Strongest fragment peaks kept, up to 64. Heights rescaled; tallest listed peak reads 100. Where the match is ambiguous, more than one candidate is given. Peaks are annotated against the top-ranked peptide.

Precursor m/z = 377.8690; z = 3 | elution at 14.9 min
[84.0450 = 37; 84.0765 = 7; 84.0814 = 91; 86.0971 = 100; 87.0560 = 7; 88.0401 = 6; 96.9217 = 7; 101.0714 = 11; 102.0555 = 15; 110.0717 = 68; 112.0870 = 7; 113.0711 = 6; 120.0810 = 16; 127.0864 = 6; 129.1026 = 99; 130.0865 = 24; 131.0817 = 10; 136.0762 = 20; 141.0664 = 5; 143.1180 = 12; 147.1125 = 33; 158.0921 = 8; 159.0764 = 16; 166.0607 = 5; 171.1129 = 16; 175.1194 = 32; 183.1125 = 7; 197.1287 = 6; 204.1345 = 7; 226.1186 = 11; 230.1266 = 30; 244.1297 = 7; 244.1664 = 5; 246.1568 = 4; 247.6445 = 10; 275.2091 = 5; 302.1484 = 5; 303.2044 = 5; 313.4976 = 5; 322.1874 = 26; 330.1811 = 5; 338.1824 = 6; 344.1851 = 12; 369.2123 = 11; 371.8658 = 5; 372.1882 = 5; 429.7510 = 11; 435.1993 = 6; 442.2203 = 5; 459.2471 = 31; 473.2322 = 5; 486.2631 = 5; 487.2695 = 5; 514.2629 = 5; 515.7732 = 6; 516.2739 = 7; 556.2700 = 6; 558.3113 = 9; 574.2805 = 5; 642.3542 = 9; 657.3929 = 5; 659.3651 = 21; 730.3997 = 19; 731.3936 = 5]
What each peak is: K-NH3 immonium at 84.08, D immonium at 88.04, H immonium at 110.07, R-NH3 immonium at 112.09, F immonium at 120.08, a2 at 131.08, b2-H2O at 141.07, y1-NH3 at 158.09, b2 at 159.08, y1 at 175.12, y3^2+ at 230.13, y2 at 322.19, y5^2+ at 330.18, int(TVH) at 338.18, y9^3+ at 344.19, parent-H2O^3+ at 371.87, parent-NH3^3+ at 372.19, y7^2+ at 429.75, y3-NH3 at 442.22, y3 at 459.25, b5 at 473.23, y8^2+ at 487.27, y9^2+ at 515.77, y9^2+ M+1 at 516.27, b6-H2O at 556.27, y4 at 558.31, b6 at 574.28, y5 at 659.37, y6 at 730.40
Suggested sequence: TGDKATVHFR, 0.99
Chemical formula: C49H78N16O15
Intensity explained: 48%
Backbone bonds with an ion: 9 of 9
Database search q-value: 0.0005
Protein match: GTP-binding protein 1 (GTPBP1, O00178)
Location: 534-543
Species: Homo sapiens
Measured neutral mass: 1130.585 Da
Stretches of unproven order: none

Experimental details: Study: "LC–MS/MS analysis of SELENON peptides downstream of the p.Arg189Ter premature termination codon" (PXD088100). Derived from Homo sapiens. Sample details: strain: HEK293; material: cultured cells; genotype: expressing wild-type SELENON (FLAG-tagged); treatment: sodium selenite; dose: 1 µM; extract: FLAG immunoprecipitation, gel-separated. Proteolysis: trypsin. Fragmentation by HCD; spectra measured on Q Exactive.